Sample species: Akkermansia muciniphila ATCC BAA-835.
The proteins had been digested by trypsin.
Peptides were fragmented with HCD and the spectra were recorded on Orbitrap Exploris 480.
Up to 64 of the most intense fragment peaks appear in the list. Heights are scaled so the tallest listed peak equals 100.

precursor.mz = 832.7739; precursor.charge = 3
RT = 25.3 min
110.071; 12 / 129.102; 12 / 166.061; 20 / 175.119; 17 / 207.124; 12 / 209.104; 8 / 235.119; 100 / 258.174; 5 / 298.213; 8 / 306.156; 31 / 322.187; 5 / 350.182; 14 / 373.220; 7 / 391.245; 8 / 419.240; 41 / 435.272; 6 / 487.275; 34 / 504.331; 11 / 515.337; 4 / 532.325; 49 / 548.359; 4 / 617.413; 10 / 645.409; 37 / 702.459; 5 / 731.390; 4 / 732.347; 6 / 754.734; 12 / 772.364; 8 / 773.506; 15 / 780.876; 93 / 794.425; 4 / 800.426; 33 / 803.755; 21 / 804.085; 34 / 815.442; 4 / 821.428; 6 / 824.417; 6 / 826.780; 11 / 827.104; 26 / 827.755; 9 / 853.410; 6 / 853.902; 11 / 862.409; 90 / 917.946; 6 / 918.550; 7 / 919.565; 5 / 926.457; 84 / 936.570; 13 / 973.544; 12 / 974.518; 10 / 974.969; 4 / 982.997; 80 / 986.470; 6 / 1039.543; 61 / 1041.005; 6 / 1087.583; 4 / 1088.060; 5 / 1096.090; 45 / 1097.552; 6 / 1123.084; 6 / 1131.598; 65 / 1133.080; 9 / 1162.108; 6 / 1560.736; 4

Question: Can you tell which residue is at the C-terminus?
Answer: Arginine (R).

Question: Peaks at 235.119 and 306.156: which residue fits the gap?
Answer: A difference of 71.037 is observed; it matches alanine (A), residue mass 71.037.

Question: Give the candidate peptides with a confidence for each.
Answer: {"PHALLLKYPGTNCDVETERALR": "99%"}

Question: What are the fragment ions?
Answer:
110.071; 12 Imm-H / 129.102; 12 none / 166.061; 20 none / 175.119; 17 y1 / 207.124; 12 a2 / 209.104; 8 HA internal / 235.119; 100 b2 / 258.174; 5 y4 2+ / 298.213; 8 ALL internal / 306.156; 31 b3 / 322.187; 5 HAL internal / 350.182; 14 none / 373.220; 7 y6 2+ / 391.245; 8 a4 / 419.240; 41 b4 / 435.272; 6 HALL internal / 487.275; 34 y8 2+ / 504.331; 11 a5 / 515.337; 4 y4 / 532.325; 49 b5 / 548.359; 4 none / 617.413; 10 a6 / 645.409; 37 b6 / 702.459; 5 none / 731.390; 4 none / 732.347; 6 y13 2+ / 754.734; 12 y20 3+ / 772.364; 8 y14-NH3 2+ / 773.506; 15 b7 / 780.876; 93 y14 2+ / 794.425; 4 none / 800.426; 33 y21 3+ / 803.755; 21 none / 804.085; 34 none / 815.442; 4 none / 821.428; 6 none / 824.417; 6 none / 826.780; 11 none / 827.104; 26 p-NH3 3+ / 827.755; 9 none / 853.410; 6 y15-H2O 2+ / 853.902; 11 y15-NH3 2+ / 862.409; 90 y15 2+ / 917.946; 6 none / 918.550; 7 b8-H2O / 919.565; 5 none / 926.457; 84 y16 2+ / 936.570; 13 b8 / 973.544; 12 y8 / 974.518; 10 none / 974.969; 4 none / 982.997; 80 y17 2+ / 986.470; 6 none / 1039.543; 61 y18 2+ / 1041.005; 6 none / 1087.583; 4 none / 1088.060; 5 none / 1096.090; 45 y19 2+ / 1097.552; 6 none / 1123.084; 6 y20-NH3 2+ / 1131.598; 65 y20 2+ / 1133.080; 9 none / 1162.108; 6 none / 1560.736; 4 y14